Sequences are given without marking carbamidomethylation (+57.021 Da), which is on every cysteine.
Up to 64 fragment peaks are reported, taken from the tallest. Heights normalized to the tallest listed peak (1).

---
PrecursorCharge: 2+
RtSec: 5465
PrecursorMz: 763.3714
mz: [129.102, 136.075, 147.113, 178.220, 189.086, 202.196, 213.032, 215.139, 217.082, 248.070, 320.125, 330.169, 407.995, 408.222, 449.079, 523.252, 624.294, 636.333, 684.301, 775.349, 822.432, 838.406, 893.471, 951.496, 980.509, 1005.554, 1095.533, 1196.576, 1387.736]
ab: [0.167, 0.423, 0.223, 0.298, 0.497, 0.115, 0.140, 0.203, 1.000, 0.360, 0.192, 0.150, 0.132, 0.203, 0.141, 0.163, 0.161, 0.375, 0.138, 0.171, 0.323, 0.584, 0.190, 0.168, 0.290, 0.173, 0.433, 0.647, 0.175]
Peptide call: SELTDSASVLDNFK (99%)
Formula: C65H104N16O26; Theoretical neutral mass: 1524.7308 Da; Mass error: -1.7 ppm; Matched intensity: 59%; Bonds covered: 10 of 13; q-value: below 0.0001; Protein's organism: Homo sapiens; Observed mass: 1524.728 Da; Residues the ladder does not order: S1-E2, S8-V9, N12-F13
Ion assignments:
129.10  y1-H2O
147.11  y1
189.09  a2
215.14  LT internal
217.08  b2
330.17  b3
408.22  y3
523.25  y4
636.33  y5
822.43  y7
893.47  y8
980.51  y9
1095.53  y10
1196.58  y11

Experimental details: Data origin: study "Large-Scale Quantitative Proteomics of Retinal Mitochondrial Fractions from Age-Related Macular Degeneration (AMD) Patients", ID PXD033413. Origin (species): Homo sapiens. Conditions of this sample: material: retinal pigment epithelium, organelle-enriched fraction; clinical group: early AMD (Minnesota Grading System stage 2). The proteins were cleaved with trypsin. Data were collected on Orbitrap Fusion Lumos.